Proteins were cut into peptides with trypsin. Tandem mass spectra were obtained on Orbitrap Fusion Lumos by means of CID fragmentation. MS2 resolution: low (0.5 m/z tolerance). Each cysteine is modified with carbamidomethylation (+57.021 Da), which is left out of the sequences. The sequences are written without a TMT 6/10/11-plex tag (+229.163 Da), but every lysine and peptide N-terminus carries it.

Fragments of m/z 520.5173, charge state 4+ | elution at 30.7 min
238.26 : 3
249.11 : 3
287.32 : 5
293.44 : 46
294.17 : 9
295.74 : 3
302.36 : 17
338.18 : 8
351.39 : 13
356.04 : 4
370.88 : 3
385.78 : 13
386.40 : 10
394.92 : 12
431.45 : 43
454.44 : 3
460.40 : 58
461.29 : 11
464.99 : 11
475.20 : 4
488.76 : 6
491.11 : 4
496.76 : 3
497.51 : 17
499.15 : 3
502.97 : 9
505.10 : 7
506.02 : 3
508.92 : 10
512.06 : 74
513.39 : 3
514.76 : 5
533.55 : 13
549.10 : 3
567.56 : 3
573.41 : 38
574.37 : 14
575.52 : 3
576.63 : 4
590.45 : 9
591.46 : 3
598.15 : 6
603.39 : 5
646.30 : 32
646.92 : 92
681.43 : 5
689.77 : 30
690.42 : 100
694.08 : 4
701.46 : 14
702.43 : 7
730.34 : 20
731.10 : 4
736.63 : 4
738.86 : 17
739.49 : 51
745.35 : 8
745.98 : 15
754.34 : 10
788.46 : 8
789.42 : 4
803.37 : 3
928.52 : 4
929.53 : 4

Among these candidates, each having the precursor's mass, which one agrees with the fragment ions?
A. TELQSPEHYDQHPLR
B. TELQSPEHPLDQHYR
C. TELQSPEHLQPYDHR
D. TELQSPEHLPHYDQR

Candidate B: TELQSPEHPLDQHYR. Matched ions (b and y): 15 for A, 23 for B, 18 for C and 16 for D.

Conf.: 0.99
Assigned peaks: y2 (338.18), y3 (475.20), y4 (603.39), y4++ (302.36), y7 (928.52), y7++ (464.99), y8++ (533.55), y10++ (646.30), y10+++ (431.45), y11++ (689.77), y12++ (754.34), y12+++ (502.97), b2 (460.40), b3 (573.41), b4 (701.46), b5 (788.46), b5++ (394.92), b11++ (738.86), b2 iso1 (461.29), b3 iso1 (574.37), b4 iso1 (702.43), b5 iso1 (789.42)